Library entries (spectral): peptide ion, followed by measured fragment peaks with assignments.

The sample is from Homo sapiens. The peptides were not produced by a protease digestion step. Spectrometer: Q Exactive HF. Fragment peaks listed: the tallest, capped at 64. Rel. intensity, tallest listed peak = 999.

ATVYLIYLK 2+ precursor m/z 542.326
<pre>
84.045: 70
84.081: 275 (K-NH3 immonium)
86.097: 999 (L/I immonium)
100.076: 133
102.055: 42
110.060: 46
110.071: 65
116.071: 53
120.081: 635
127.087: 59
128.107: 151
129.102: 318 (y1-H2O)
130.087: 54 (y1-NH3)
132.102: 39
136.075: 264 (Y immonium)
145.097: 174 (a2)
147.113: 119 (y1)
155.081: 88 (b2-H2O)
173.092: 145 (b2)
173.128: 138
185.165: 285
191.118: 145
199.180: 64
201.123: 43
209.165: 39
210.149: 290
213.160: 122
217.082: 100
219.113: 47
227.175: 173
228.158: 92
235.144: 78
244.201: 106
249.159: 85
254.149: 120 (b3-H2O)
254.186: 48
255.170: 312
260.196: 112 (y2)
263.139: 85
277.154: 178
336.227: 95
337.211: 212
354.237: 104
354.275: 158
371.301: 155
376.222: 68 (internal VYL)
390.238: 139 (internal YLI)
423.258: 143 (y3)
440.310: 44
453.339: 41
470.369: 96
480.350: 77
481.338: 256
498.364: 164
514.250: 56
536.343: 77 (y4)
621.372: 65
649.429: 79 (y5)
750.404: 39
773.440: 41
812.492: 119 (y6)
865.443: 110
872.512: 77
936.472: 60
</pre>
Estimated confidence: almost certain